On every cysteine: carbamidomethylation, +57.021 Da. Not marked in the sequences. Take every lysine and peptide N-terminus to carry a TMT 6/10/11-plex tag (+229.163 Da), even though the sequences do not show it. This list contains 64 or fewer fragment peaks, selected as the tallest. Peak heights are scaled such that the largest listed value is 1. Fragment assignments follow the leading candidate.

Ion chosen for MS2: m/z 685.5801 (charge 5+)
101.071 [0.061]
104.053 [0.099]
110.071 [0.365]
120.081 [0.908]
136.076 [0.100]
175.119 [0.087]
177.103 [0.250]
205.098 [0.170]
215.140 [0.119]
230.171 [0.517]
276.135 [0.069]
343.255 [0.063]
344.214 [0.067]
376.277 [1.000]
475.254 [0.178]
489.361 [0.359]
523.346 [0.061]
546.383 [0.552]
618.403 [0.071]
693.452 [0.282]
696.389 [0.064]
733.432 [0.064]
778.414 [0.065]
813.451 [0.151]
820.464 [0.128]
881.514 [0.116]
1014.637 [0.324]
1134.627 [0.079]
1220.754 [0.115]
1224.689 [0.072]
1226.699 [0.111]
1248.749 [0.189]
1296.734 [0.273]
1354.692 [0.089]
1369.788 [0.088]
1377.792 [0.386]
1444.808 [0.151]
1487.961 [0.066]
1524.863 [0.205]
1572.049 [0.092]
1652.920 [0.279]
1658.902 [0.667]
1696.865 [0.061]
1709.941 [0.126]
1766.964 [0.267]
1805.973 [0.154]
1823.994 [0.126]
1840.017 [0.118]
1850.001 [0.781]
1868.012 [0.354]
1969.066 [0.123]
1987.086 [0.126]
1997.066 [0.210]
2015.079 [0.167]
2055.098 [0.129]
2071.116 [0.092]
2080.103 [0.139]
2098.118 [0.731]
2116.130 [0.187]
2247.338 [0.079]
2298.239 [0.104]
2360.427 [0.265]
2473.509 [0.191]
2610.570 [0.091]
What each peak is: 376.277 -> y1 +K, 489.361 -> y2 +I, 546.383 -> y3 +G, 693.452 -> y4 +F, 881.514 -> y6 +GM, 1014.637 -> b5, 1248.749 -> b7 +PH, 1377.792 -> b8 +E, 1524.863 -> b9 +F, 1652.920 -> b10 +Q, 1709.941 -> b11 +G, 1766.964 -> b12 +G, 1868.012 -> b13 +T, 2015.079 -> b14 +F, 2116.130 -> b15 +T, 820.464 -> y13-H2O^2+, 1850.001 -> b13-H2O, 1997.066 -> b14-H2O, 2098.118 -> b15-H2O, 2298.239 -> b17-H2O, 1220.754 -> a7, 1840.017 -> a13, 1987.086 -> a14, 177.103 -> FG-CO internal, 205.098 -> FG internal, 215.140 -> TI internal, 276.135 -> FQ internal, 101.071 -> imm(Q), 104.053 -> imm(M), 110.071 -> imm(H), 120.081 -> imm(F), 230.171 -> whole tag
Best hit: EGKLQPHEFQGGTFTISNLGMFGIK
Conf.: 0.99
Mods: only the fixed ones; Monoisotopic mass: 3422.8629 Da; Error: +0.4 ppm; Bond coverage: 15 of 24; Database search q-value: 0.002; Source protein: Dihydrolipoyllysine-residue acetyltransferase component of pyruvate dehydrogenase complex, mitochondrial (DLAT, P10515); Residues: 550-574; Protein's organism: Homo sapiens; Precursor neutral mass: 3422.864 Da; Stretches of unproven order: E1-Q5, P6-H7, I16-L19, G20-M21

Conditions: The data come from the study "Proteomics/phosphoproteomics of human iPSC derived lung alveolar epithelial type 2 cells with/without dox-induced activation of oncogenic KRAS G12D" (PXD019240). Source organism: Homo sapiens. Sample conditions: strain: iPSC line with NKX2-1 GFP and SFTPC tdTomato reporters; material: iPSC-derived alveolar epithelial type 2 cells; genotype: doxycycline-inducible KRAS G12D in AAVS1; extract: whole proteome; tmt mix: doxycycline vs vehicle. Digestion of the proteins employed trypsin. The experiment used Q Exactive HF-X as its mass spectrometer. Fragments with a clear isotope pattern were recalculated as singly charged ions.